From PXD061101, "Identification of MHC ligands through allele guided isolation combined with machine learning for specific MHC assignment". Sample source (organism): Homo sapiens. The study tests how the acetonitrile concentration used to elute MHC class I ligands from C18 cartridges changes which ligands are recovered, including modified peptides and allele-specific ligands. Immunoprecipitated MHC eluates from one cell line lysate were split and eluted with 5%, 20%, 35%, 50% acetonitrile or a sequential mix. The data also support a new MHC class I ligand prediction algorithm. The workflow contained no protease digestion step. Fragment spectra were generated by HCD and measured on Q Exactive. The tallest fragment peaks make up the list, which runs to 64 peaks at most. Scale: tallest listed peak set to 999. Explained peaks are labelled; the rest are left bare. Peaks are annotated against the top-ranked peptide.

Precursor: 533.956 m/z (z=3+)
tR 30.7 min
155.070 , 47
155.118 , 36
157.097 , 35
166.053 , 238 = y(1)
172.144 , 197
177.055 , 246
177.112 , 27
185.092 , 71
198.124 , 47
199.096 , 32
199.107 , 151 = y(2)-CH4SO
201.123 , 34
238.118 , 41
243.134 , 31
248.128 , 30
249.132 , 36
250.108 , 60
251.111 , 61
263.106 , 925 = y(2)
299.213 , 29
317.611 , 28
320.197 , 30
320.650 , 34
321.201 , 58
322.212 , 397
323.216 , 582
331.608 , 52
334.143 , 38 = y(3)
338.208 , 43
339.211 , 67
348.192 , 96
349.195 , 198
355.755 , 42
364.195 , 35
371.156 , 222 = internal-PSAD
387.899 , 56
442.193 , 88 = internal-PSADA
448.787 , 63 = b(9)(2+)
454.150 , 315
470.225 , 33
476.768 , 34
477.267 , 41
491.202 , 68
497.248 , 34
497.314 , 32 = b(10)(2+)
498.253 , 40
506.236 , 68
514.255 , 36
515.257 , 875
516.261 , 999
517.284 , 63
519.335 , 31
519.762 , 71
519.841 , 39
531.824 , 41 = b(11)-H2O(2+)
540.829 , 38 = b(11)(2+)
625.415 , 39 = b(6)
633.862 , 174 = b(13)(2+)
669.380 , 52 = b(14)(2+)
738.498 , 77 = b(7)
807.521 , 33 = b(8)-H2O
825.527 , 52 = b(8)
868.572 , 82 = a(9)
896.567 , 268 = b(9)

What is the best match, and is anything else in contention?
GAKRVIISAPSADAPM[Oxidation]
Conf.: 99%
Alternative assignments: -

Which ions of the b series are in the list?
b6, b7, b8, b9, b10, b11, b13 and b14.

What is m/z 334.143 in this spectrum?
The peak at m/z 334.143 is assigned to y(3), which represents the last 3 residues (APM), charge 1+.